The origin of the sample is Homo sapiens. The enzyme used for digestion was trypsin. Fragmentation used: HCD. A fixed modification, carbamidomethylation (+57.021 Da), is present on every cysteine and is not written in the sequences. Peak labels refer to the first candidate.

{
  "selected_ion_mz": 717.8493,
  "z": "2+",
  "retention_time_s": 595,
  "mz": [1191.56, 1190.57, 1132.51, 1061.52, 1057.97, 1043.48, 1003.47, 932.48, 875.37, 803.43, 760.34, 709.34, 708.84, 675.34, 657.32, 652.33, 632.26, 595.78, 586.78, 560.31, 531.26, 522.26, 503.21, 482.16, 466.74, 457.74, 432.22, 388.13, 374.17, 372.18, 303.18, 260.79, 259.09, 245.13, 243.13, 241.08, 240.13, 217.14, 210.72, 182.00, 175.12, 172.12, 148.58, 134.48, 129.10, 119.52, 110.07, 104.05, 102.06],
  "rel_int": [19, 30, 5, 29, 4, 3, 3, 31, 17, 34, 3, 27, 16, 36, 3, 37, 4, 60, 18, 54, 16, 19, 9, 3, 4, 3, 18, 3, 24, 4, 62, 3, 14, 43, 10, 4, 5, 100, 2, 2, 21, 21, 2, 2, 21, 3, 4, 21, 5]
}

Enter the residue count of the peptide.
11 amino acid residues.

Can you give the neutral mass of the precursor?
Using (m/z − 1.00728) × 2, the mass is 1433.684 Da.

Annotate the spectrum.
* 175.12 = y1
* 303.18 = y2
* 432.22 = y3
* 560.31 = y4
* 675.34 = y5
* 803.43 = y6
* 932.48 = y7
* 466.74 = y7^2
* 1061.52 = y8
* 531.26 = y8^2
* 1190.57 = y9
* 595.78 = y9^2
* 652.33 = y10^2
* 245.13 = b2
* 374.17 = b3
* 503.21 = b4
* 632.26 = b5
* 875.37 = b7
* 1003.47 = b8
* 1132.51 = b9
* 657.32 = y5-H2O
* 457.74 = y7-H2O^2
* 522.26 = y8-H2O^2
* 586.78 = y9-H2O^2
* 217.14 = a2
* 708.84 = p-H2O^2
* 709.34 = p-NH3^2
* 241.08 = EE-H2O internal
* 243.13 = LE internal
* 259.09 = EE internal
* 372.18 = LEE internal
* 388.13 = EEE internal
* 102.06 = Imm-E
* 104.05 = Imm-M

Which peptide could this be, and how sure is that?
MLEEEKDKEQR
ID confidence: near certain
Other candidates: none close

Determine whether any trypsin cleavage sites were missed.
2, C-terminal to K6 and K8.

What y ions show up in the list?
y1, y2, y3, y4, y5, y6, y7, y8, y9 and y10.